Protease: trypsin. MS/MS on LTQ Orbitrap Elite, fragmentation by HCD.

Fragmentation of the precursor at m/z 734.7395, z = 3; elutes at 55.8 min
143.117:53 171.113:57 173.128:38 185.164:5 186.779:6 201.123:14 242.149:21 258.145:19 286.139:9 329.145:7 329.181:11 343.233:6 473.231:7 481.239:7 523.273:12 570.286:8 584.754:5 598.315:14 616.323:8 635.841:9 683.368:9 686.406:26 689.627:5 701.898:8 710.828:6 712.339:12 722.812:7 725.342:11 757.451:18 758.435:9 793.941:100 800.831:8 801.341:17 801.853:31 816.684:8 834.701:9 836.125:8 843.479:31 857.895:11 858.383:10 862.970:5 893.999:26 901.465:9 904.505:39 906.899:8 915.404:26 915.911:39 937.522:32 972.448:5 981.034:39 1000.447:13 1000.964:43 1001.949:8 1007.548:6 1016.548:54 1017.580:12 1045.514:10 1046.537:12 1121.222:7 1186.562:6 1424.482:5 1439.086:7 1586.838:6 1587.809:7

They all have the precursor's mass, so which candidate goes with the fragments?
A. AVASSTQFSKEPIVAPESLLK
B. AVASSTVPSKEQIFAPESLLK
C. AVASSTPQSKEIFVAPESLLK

B
Matched b and y ions: 10 for A, 14 for B and 10 for C.

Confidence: very strong, 99%
Fragment assignments: y6 686.406, y7 757.451, y8 904.505, y12^2 701.898, y14^2 793.941, y15^2 843.479, y16^2 893.999, y17^2 937.522, y18^2 981.034, y19^2 1016.548, b2 171.113, b3 242.149, b4 329.181, b7 616.323, y19-18^2 1007.548, b7-18 598.315, a2 143.117, TV-28 internal 173.128, TV internal 201.123, KE internal 258.145, SKEQ internal 473.231, PSKEQ internal 570.286, PSKEQI internal 683.368